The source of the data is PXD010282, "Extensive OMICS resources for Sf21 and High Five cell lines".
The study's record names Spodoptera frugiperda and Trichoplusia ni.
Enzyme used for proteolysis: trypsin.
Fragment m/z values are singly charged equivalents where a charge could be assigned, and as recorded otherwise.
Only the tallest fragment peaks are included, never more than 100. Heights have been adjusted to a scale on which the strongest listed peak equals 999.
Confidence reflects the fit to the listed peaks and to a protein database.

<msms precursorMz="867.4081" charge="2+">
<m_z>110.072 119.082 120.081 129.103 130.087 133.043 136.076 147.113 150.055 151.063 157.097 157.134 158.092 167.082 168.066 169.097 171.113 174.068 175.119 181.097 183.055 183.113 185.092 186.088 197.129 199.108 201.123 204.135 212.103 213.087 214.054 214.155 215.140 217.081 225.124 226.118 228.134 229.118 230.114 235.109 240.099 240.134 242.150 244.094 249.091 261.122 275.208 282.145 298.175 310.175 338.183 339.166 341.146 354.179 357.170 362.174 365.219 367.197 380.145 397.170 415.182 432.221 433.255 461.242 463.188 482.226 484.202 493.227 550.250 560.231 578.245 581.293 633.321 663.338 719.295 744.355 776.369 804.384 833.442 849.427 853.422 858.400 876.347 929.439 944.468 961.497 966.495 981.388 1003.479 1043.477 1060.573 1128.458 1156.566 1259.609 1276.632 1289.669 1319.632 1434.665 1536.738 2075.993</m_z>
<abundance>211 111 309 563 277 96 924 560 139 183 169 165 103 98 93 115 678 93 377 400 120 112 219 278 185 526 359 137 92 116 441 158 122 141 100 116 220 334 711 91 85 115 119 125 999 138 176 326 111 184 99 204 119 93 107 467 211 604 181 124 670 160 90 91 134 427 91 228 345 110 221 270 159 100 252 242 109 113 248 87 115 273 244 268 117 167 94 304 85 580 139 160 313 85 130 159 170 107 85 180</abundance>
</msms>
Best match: PTTDYINANYVDGYK, probability 99%
Mass error: +4.2 ppm
Share of listed intensity explained: 42%
Cleavages seen: 13 of 14
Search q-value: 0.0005
Specificity: one end was not made by the enzyme
Order not shown by the fragments: P1-T2
Assigned peaks:
y_1-H2O: 129.103
y_1-NH3: 130.087
imm. Y: 136.076
y_1: 147.113
a_2: 171.113
b_2-H2O: 181.097
b_2: 199.108
b_3-H2O: 282.145
y_2: 310.175
y_3: 367.197
internal-TDY: 380.145
b_4-H2O: 397.170
b_4: 415.182
y_4: 482.226
internal-TDYI: 493.227
a_5: 550.250
b_5-H2O: 560.231
b_5: 578.245
y_5: 581.293
y_6: 744.355
y_7: 858.400
y_8: 929.439
y_9: 1043.477
y_10: 1156.566
y_11: 1319.632
y_12: 1434.665